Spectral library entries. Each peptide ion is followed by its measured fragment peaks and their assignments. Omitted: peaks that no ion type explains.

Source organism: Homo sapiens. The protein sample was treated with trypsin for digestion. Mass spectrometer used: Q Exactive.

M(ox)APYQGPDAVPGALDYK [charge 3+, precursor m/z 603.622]
1. 147.11[42] (y1)
2. 155.08[37] (b2-CH4SO)
3. 191.08[31] (a2)
4. 226.12[58] (internal PGA)
5. 270.11[97] (internal GPD)
6. 284.12[32] (internal PDA)
7. 310.17[117] (y2)
8. 316.13[51] (b3)
9. 339.20[26] (internal PGAL)
10. 341.15[47] (internal GPDA)
11. 389.18[55] (internal PYQ)
12. 425.20[29] (y3)
13. 454.23[201] (internal PGALD)
14. 607.25[103] (b5)
15. 647.24[24] (b6-NH3)
16. 658.28[76] (internal PYQGPD)
17. 664.27[71] (b6)
18. 666.35[181] (y6)
19. 763.40[999] (y7)
20. 876.35[96] (b8)
21. 947.39[123] (b9)
Probability correct: 0.99

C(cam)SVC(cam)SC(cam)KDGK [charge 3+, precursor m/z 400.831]
1. 147.11[118] (y1)
2. 186.12[90] (y2-H2O)
3. 187.11[115] (y2-NH3)
4. 204.13[515] (y2)
5. 220.07[157] (a2)
6. 230.06[49] (b2-H2O)
7. 248.07[164] (b2)
8. 319.16[174] (y3)
9. 329.13[137] (b3-H2O)
10. 347.14[109] (b3)
11. 347.66[60] (y6^2+)
12. 447.25[106] (y4)
13. 491.19[100] (internal SC(cam)KD)
14. 520.72[167] (y9^2+)
15. 607.28[109] (y5)
16. 694.32[421] (y6)
17. 837.32[301] (y7-NH3)
18. 854.34[999] (y7)
19. 953.41[151] (y8)
Probability correct: 0.99

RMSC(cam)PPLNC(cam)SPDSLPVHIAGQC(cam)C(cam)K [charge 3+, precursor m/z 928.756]
1. 307.14[64] (y2)
2. 487.22[161] (y8^2+)
3. 535.21[349] (b4)
4. 652.25[72] (y5)
5. 723.29[300] (y6)
6. 836.37[246] (y7)
7. 842.40[407] (b7)
8. 956.44[100] (b8)
9. 973.43[289] (y8)
10. 1169.55[999] (y10)
11. 1203.51[230] (b10)
12. 1615.69[93] (b14)
Probability correct: 0.99

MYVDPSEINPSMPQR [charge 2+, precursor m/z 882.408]
1. 175.12[105] (y1)
2. 215.14[37] (internal EI-CO)
3. 228.13[17] (internal IN)
4. 243.13[16] (internal EI)
5. 267.12[370] (a2)
6. 295.11[246] (b2)
7. 378.17[31] (internal YVD)
8. 383.20[19] (y3-NH3)
9. 394.18[17] (b3)
10. 400.23[189] (y3)
11. 509.20[69] (b4)
12. 628.31[83] (y11^2+)
13. 715.35[319] (y6)
14. 829.39[288] (y7)
15. 942.48[166] (y8)
16. 1158.55[36] (y10)
17. 1255.61[999] (y11)
18. 1370.64[272] (y12)
Probability correct: 0.99